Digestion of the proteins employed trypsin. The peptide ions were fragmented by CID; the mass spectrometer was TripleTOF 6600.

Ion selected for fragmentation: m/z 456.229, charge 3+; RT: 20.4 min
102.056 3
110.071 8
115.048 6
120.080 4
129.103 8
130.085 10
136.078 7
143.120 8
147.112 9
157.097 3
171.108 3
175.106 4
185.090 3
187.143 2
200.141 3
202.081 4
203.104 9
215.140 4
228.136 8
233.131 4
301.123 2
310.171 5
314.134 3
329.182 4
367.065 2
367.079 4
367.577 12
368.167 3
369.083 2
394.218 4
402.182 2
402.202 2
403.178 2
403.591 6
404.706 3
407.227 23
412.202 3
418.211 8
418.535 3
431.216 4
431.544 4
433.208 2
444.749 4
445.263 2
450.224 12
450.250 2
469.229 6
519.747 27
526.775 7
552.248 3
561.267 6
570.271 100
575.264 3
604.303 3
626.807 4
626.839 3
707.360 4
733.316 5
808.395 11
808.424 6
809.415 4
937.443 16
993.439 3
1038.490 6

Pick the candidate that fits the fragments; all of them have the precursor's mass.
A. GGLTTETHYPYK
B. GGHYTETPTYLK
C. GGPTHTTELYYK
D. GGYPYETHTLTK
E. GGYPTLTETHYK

Candidate A, GGLTTETHYPYK.

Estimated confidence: near certain, 99%
Fragment ions:
  147.112 y1
  310.171 y2
  407.227 y3
  707.360 y5
  808.395 y6
  404.706 y6^2
  937.443 y7
  469.229 y7^2
  1038.490 y8
  519.747 y8^2
  570.271 y9^2
  626.807 y10^2
  418.211 y10^3
  228.136 b3
  329.182 b4
  129.103 y1-H2O
  130.085 y1-NH3
  561.267 y9-H2O^2
  200.141 a3
  450.224 prec-H2O^3
  175.106 internal TT-CO
  185.090 internal TT-H2O
  187.143 internal LT-CO
  203.104 internal TT
  215.140 internal LT
  102.056 Imm-E
  110.071 Imm-H
  136.078 Imm-Y